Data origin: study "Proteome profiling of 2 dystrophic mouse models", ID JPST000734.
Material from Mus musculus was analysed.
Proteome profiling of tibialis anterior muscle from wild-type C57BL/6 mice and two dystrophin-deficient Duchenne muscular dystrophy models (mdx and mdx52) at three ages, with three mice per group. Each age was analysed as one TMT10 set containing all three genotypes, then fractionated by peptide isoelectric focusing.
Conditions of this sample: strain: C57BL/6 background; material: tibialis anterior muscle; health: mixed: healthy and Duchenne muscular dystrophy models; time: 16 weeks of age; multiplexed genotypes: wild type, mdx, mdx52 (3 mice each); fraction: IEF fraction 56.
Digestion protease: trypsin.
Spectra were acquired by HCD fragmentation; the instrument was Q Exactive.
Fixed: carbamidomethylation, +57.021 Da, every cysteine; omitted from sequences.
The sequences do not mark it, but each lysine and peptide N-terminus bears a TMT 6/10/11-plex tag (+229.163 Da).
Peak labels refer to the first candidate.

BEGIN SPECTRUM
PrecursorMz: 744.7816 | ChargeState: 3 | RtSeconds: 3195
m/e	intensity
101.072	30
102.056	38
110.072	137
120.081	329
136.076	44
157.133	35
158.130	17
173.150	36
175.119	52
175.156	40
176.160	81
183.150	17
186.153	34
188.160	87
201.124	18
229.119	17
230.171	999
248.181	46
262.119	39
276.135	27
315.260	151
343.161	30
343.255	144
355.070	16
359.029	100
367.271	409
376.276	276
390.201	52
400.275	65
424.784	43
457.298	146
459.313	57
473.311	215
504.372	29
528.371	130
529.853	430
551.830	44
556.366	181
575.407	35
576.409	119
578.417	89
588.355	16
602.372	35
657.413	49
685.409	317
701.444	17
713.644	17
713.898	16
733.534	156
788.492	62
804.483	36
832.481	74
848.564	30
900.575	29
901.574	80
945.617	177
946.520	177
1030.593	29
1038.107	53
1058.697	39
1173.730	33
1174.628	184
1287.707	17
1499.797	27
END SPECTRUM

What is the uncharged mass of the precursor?
Applying (m/z − 1.00728) × 3 yields 2231.323 Da.

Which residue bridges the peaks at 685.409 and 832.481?
The residue matching the gap of 147.072 is phenylalanine (F), residue mass 147.068.

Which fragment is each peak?
102.056: Imm-E, 120.081: Imm-F, 201.124: internal VE-CO, 229.119: internal VE, 230.171: cleaved tag, 262.119: internal FN, 315.260: a1, 343.161: internal NID, 343.255: b1, 367.271: y2^2, 376.276: y1, 400.275: b2, 424.784: y3^2, 457.298: b3, 473.311: y4^2, 528.371: a4, 529.853: y5^2, 556.366: b4, 657.413: a5, 685.409: b5, 733.534: y2, 804.483: a6, 832.481: b6, 848.564: y3, 945.617: y4, 946.520: b7, 1058.697: y5, 1173.730: y6, 1174.628: b9, 1287.707: b10, 1499.797: b12

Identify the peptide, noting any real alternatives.
LGGVEFNIDLPN[+0.9840]KK (confidence 0.99)